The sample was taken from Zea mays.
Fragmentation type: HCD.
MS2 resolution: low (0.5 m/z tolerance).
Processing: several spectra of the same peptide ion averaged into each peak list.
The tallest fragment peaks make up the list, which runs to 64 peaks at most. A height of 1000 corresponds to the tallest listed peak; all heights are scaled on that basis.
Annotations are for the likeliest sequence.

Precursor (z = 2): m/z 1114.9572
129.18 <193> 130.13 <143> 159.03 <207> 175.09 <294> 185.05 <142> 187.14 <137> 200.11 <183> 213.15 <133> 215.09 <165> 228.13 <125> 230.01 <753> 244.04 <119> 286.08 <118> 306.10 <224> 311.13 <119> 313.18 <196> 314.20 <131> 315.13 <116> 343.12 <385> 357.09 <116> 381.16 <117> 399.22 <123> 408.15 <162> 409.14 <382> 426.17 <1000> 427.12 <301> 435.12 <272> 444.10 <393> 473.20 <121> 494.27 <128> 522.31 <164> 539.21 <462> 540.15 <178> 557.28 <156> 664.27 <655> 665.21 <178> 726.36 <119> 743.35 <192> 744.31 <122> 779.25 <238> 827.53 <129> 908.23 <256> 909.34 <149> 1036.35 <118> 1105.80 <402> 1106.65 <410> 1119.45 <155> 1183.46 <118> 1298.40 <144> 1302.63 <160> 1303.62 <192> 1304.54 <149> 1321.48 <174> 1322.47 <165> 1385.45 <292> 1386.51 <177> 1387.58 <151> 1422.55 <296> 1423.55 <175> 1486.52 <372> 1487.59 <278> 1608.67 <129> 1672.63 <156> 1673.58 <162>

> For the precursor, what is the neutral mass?
2227.900 Da, calculated as (m/z − 1.00728) × 2.

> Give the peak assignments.
175.09 = y1, 306.10 = y2, 435.12 = y3, 664.27 = y6, 779.25 = y7, 908.23 = y8, 1036.35 = y9, 1183.46 = y10, 1298.40 = y11, 1385.45 = y12, 1486.52 = y13, 1672.63 = y14, 230.01 = b2, 343.12 = b3, 444.10 = b4, 557.28 = b5, 743.35 = b6, 1321.48 = b11, 213.15 = b2-NH3, 426.17 = b4-H2O, 539.21 = b5-H2O, 726.36 = b6-NH3, 1303.62 = b11-H2O, 1422.55 = a12, 1105.80 = p-H2O 2+, 159.03 = Imm-W, 427.12 = b4-H2O M+1, 665.21 = y6 M+1, 909.34 = y8 M+1, 1322.47 = b11 M+1, 1386.51 = y12 M+1, 1487.59 = y13 M+1, 1673.58 = y14 M+1

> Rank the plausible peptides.
DNLTLWTSDM(ox)QEDGGDEMR, probability 99%

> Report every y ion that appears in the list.
y1, y2, y3, y6, y7, y8, y9, y10, y11, y12, y13 and y14.

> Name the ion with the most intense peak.
That's b4-H2O at m/z 426.17, in other words the first 4 residues (DNLT), charge 1+ after loss of water.

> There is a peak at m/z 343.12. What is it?
m/z 343.12 corresponds to b3, i.e. the first 3 residues (DNL), charge 1+.